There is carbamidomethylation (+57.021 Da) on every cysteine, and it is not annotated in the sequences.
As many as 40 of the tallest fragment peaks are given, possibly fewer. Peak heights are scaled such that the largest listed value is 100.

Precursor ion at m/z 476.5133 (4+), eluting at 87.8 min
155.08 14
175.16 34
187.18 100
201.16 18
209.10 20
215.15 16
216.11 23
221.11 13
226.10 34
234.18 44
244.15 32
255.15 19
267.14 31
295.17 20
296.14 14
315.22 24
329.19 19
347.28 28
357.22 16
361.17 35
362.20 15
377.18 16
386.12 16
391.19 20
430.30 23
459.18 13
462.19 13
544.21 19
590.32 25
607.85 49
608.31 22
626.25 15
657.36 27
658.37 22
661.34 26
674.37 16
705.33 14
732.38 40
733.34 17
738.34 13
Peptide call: MNKSQLIDKIAAGADISK, probability 0.99
Elemental formula: C81H143N23O27S | Calculated monoisotopic mass: 1902.0244 Da | Error: -0.2 ppm | Explained intensity: 34% | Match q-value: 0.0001 | Protein match: DNA-binding protein HU-beta (hupB, P0ACF6) | Residues: 1-18 | Precursor neutral mass: 1902.024 Da | Order not shown by the fragments: M1-Q5, L6-I10, S17-K18
Fragment assignments:
216.11,y2-H2O
234.18,y2
267.14,y5^2
295.17,b5^2
329.19,y3-H2O
347.28,y3
462.19,y4
590.32,y6
657.36,b12^2
661.34,y7
674.37,a6
732.38,y8
733.34,y8 13C

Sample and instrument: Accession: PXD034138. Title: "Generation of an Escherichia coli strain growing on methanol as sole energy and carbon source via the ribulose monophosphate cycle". Derived from Escherichia coli. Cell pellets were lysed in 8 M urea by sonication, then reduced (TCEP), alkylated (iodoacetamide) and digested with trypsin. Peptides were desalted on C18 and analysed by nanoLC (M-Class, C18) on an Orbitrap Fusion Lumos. Sample details: material: cells. The proteins underwent trypsin digestion. Acquisition instrument: Orbitrap Fusion Lumos. Fragments were measured at unit resolution, so match them within 0.5 m/z.